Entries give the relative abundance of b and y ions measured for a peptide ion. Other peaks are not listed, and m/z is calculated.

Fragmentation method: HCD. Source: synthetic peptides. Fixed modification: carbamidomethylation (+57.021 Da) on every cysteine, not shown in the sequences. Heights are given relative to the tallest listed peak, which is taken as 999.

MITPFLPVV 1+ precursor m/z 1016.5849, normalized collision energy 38
217.1547 [59] "y2"
245.1318 [999] "b2"
314.2074 [207] "y3"
346.1795 [311] "b3"
427.2915 [67] "y4"

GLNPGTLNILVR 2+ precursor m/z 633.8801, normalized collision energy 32
171.1128 [202] "b2"
175.1190 [95] "y1"
274.1874 [65] "y2"
285.1557 [112] "b3"
364.2449 [3] "y6++"
382.2085 [8] "b4"
387.2714 [123] "y3"
439.2299 [8] "b5"
491.8058 [843] "y9++"
500.3555 [77] "y4"
548.8273 [49] "y10++"
614.3984 [291] "y5"
653.3617 [3] "b7"
727.4825 [207] "y6"
828.5302 [210] "y7"
885.5516 [299] "y8"
982.6044 [999] "y9"
1096.6473 [56] "y10"

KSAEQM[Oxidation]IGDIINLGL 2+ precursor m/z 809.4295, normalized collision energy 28
132.1019 [175] "y1"
189.1234 [136] "y2"
302.2074 [249] "y3"
416.2504 [171] "y4"
488.7238 [152] "b9++"
545.2659 [557] "b10++"
601.8079 [434] "b11++"
658.8294 [721] "b12++"
715.3714 [999] "b13++"
743.8821 [346] "b14++"
804.3920 [146] "b7"
976.4404 [493] "b9"
1089.5245 [798] "b10"
1202.6085 [534] "b11"
1316.6515 [320] "b12"

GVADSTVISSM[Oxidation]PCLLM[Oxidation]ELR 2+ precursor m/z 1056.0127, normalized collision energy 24
175.1190 [52] "y1"
343.1612 [59] "b4"
417.2456 [41] "y3"
531.2409 [136] "b6"
564.2810 [56] "y4"
630.3093 [143] "b7"
677.3651 [62] "y5"
743.3934 [117] "b8"
1047.5326 [999] "y8"
1064.4928 [91] "b11"
1194.5680 [145] "y9"
1281.6000 [195] "y10"
1368.6320 [624] "y11"
1481.7161 [493] "y12"
1580.7844 [81] "y13"

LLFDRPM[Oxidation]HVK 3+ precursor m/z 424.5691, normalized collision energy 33
147.1128 [669] "y1"
227.1754 [222] "b2"
246.1812 [511] "y2"
383.2401 [101] "y3"
392.2184 [204] "y6++"
449.7318 [109] "y7++"
523.2660 [999] "y8++"
579.8080 [425] "y9++"
627.3283 [87] "y5"
898.4564 [48] "y7"

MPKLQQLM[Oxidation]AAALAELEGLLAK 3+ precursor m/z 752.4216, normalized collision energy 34
147.1128 [246] "y1"
218.1499 [333] "y2"
229.1005 [58] "b2"
331.2340 [380] "y3"
357.1955 [67] "b3"
363.7020 [43] "b6++"
372.2367 [37] "y7++"
420.2440 [115] "b7++"
444.3181 [144] "y4"
470.2795 [91] "b4"
493.7617 [150] "b8++"
501.3395 [559] "y5"
529.2803 [303] "b9++"
564.7988 [243] "b10++"
598.3381 [95] "b5"
600.3174 [147] "b11++"
630.3821 [444] "y6"
726.3967 [367] "b6"
743.4662 [541] "y7"
765.4340 [29] "y15++"
813.4413 [39] "b15++"
839.4808 [222] "b7"
872.5088 [582] "y8"
943.5459 [999] "y9"
986.5162 [60] "b8"
1056.6299 [437] "y10"
1127.6670 [422] "y11"
1198.7042 [98] "y12"
1199.6276 [198] "b11"
1269.7413 [122] "y13"

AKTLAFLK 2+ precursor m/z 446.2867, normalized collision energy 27
147.1128 [100] "y1"
200.1394 [300] "b2"
260.1969 [65] "y2"
296.1969 [3] "y5++"
301.1870 [42] "b3"
407.2653 [63] "y3"
410.7682 [163] "y7++"
414.2711 [15] "b4"
478.3024 [108] "y4"
485.3082 [13] "b5"
591.3865 [168] "y5"
632.3766 [34] "b6"
692.4341 [999] "y6"
745.4607 [34] "b7"
820.5291 [16] "y7"

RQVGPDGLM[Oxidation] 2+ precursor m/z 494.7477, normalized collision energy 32
166.0532 [999] "y1"
221.1321 [3] "b4++"
279.1373 [76] "y2"
285.1670 [61] "b2"
327.1719 [7] "b6++"
336.1588 [26] "y3"
355.6826 [22] "b7++"
384.2354 [141] "b3"
412.2247 [24] "b8++"
441.2568 [119] "b4"
451.1857 [5] "y4"
538.3096 [13] "b5"
548.2385 [33] "y5"
605.2599 [51] "y6"
653.3365 [237] "b6"
704.3284 [12] "y7"
710.3580 [428] "b7"
823.4421 [460] "b8"

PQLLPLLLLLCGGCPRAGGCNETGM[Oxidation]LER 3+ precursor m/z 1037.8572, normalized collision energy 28
175.1190 [76] "y1"
226.1186 [739] "b2"
339.2027 [999] "b3"
452.2867 [308] "b4"
549.3395 [29] "b5"
662.4236 [35] "b6"
722.3502 [22] "y6"
775.5076 [29] "b7"
782.3538 [20] "y14++"
888.5917 [14] "b8"
919.3906 [38] "y17++"
999.4059 [46] "y18++"
1001.6758 [10] "b9"
1055.9479 [56] "y19++"
1112.4900 [44] "y20++"
1169.0320 [62] "y21++"
1225.5740 [29] "y22++"
1282.1161 [23] "y23++"
1330.6425 [345] "y24++"
1387.1844 [36] "y25++"
1404.7050 [12] "b26++"
1443.7264 [43] "y26++"

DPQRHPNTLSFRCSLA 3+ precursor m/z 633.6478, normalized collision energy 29
203.1390 [25] "y2"
213.0870 [7] "b2"
303.6550 [27] "y5++"
317.6564 [28] "b5++"
341.1456 [6] "b3"
423.2043 [139] "b7++"
473.7281 [88] "b8++"
477.2473 [11] "y8++"
497.2467 [67] "b4"
530.2701 [70] "b9++"
573.7861 [25] "b10++"
606.3028 [62] "y5"
633.3190 [878] "y11++"
634.3056 [999] "b5"
701.8484 [27] "y12++"
725.3709 [14] "b12++"
753.3712 [54] "y6"
779.8990 [49] "y13++"
840.4033 [312] "y7"
843.9283 [56] "y14++"
848.9023 [35] "b14++"
905.4443 [24] "b15++"
953.4873 [95] "y8"
1054.5350 [95] "y9"
1168.5779 [29] "y10"
1265.6307 [9] "y11"